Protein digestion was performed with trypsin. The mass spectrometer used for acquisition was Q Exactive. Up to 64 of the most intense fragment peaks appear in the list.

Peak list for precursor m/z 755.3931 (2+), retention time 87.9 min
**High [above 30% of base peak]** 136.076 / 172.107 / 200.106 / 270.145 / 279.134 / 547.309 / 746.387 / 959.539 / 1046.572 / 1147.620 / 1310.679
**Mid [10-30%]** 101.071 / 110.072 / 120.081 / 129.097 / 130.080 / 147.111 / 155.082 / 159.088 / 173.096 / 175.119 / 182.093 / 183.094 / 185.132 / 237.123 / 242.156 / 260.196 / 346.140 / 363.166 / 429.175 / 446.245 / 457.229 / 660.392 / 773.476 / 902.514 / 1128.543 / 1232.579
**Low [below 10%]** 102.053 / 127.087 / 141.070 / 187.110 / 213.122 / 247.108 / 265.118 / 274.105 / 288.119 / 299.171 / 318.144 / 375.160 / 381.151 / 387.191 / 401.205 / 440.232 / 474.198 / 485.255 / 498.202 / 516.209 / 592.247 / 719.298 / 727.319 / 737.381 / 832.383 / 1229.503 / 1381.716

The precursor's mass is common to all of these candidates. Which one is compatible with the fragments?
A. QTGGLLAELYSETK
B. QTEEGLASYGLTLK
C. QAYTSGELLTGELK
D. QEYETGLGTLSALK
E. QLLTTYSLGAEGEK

QAYTSGELLTGELK (C). Series b and y, matched ions: 3 for A, 3 for B, 12 for C, 3 for D and 2 for E.

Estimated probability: 0.99
Explained peaks: y1 +K (147.111) | y2 +L (260.196) | y5 +TGE (547.309) | y6 +L (660.392) | y7 +L (773.476) | y8 +E (902.514) | y9 +G (959.539) | y10 +S (1046.572) | y11 +T (1147.620) | y12 +Y (1310.679) | y13 +A (1381.716) | b3 +QAY (363.166) | b2-H2O (182.093) | b3-NH3 (346.140) | b7-H2O (719.298) | b8-H2O (832.383) | b12-H2O (1232.579) | a1 (101.071) | a2 (172.107) | parent-H2O++ (746.387) | int YT-CO (237.123) | int YT-H2O (247.108) | int YT (265.118) | int SGE (274.105) | int TGE (288.119) | int LTGE (401.205) | imm Y (136.076)